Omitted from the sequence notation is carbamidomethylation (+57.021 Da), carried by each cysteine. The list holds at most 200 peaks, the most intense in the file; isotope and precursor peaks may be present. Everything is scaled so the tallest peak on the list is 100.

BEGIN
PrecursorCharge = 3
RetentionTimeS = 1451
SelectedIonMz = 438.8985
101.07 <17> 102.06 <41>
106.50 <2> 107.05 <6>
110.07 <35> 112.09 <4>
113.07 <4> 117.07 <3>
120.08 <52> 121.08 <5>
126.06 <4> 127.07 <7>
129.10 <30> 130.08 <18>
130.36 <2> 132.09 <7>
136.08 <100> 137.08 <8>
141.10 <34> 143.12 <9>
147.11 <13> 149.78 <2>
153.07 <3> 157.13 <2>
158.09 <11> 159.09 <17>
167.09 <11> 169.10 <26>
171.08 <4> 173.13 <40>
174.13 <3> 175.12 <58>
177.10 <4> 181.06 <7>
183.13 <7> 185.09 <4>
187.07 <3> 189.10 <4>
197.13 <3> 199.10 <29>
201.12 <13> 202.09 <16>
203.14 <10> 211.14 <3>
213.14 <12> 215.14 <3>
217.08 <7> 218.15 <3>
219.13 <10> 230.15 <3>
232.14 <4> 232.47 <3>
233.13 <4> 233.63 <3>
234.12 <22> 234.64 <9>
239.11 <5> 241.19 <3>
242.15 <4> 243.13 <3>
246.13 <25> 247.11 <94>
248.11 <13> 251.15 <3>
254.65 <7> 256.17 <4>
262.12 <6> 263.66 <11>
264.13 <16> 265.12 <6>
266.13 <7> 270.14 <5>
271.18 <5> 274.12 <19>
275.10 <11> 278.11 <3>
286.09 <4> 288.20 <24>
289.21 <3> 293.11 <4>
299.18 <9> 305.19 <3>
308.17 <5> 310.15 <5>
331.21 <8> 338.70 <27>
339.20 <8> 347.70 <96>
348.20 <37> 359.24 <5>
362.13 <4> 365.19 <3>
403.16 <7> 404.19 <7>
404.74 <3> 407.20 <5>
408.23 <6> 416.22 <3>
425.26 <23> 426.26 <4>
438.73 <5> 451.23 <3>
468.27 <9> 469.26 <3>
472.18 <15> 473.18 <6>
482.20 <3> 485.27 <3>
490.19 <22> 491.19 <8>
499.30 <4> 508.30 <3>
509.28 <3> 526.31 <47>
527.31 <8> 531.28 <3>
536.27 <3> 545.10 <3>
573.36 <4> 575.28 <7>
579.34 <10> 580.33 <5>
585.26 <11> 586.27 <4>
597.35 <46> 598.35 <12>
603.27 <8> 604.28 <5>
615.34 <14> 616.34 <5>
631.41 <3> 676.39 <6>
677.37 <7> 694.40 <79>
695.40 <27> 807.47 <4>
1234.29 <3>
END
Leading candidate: QYESLPATHIR
Assignment confidence: near certain
Alternatives: nothing close
Modifications: none | Precursor mass error: +0.7 ppm | Matched intensity: 54% | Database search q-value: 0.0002 | Observed mass: 1313.674 Da | Order not shown by the fragments: Q1-L5
Assignments: 175.12 y1+; 288.20 y2+; 425.26 y3+; 213.14 y3++; 526.31 y4+; 263.66 y4++; 597.35 y5+; 299.18 y5++; 694.40 y6+; 347.70 y6++; 158.09 y1-NH3+; 271.18 y2-NH3+; 408.23 y3-NH3+; 508.30 y4-H2O+; 509.28 y4-NH3+; 254.65 y4-H2O++; 579.34 y5-H2O+; 676.39 y6-H2O+; 677.37 y6-NH3+; 338.70 y6-H2O++; 274.12 b2-H2O+; 275.10 b2-NH3+; 403.16 b3-H2O+; 490.19 b4-H2O+; 603.27 b5-H2O+; 101.07 a1+; 201.12 internal SL; 211.14 internal LP; 217.08 internal ES; 239.11 internal TH; 251.15 internal HI; 265.12 internal YE-CO; 270.14 internal PAT; 293.11 internal YE; 310.15 internal ATH; 407.20 internal PATH; 102.06 immonium E; 110.07 immonium H; 112.09 immonium R-NH3; 136.08 immonium Y; 137.08 immonium Y iso1; 289.21 y2+ iso1; 339.20 y6-H2O++ iso1; 348.20 y6++ iso1; 491.19 b4-H2O+ iso1; 527.31 y4+ iso1; 598.35 y5+ iso1; 604.28 b5-H2O+ iso1; 695.40 y6+ iso1

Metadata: Organism(s): Homo sapiens. RIPA/IP buffer lysis, anti-Flag M2 magnetic bead pull-down, 3xFlag peptide elution, reduction, alkylation, trypsin digestion, C18 desalting; LC-MS/MS on Q Exactive. Sample details: strain: U2OS; material: cells; genotype: stable expression of 3xFlag-tagged C3orf33; treatment: anti-Flag affinity purification; medium: DMEM high glucose with 10% FBS; extract: anti-Flag bead eluate (3xFlag peptide competition). The protein sample was treated with trypsin for digestion. The instrument used was Q Exactive.